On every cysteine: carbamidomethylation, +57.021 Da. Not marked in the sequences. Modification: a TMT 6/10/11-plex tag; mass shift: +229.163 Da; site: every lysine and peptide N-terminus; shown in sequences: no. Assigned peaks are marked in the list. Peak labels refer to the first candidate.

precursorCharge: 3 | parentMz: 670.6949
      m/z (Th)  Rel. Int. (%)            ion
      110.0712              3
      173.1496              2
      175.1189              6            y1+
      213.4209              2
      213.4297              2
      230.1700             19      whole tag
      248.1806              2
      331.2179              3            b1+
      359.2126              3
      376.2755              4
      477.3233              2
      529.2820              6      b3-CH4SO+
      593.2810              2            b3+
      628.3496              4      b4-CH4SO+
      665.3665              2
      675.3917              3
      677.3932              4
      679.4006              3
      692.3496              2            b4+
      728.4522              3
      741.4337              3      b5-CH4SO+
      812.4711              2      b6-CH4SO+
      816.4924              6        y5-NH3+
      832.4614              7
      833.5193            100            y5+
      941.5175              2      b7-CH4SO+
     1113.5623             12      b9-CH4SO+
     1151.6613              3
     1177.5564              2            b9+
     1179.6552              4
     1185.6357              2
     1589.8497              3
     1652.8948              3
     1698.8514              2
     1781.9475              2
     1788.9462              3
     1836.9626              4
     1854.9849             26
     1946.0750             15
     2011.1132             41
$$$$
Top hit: TM(ox)DVIAEGDPGFKR, 90%
Modified residues: oxidation on M2
Molecular formula: C82[13C]8H146N20[15N]2O27S
Theoretical neutral mass: 2009.0658 Da
Error: -1.4 ppm
Share of listed intensity explained: 53%
Protein match: Protein FAM114A2 (FAM114A2, Q9NRY5)
Position in protein: 184-197
Protein's organism: Homo sapiens

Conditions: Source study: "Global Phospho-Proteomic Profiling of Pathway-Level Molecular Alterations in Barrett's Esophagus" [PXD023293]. Source organism: Homo sapiens. Conditions of this sample: material: esophageal biopsy; multiplexed: Barrett's esophagus, paired adjacent normal and non-Barrett's control biopsies. Proteolysis was carried out with trypsin. Tandem mass spectra were obtained on Q Exactive HF-X. Processing: isotope clusters collapsed and converted to charge 1; other peaks left as measured.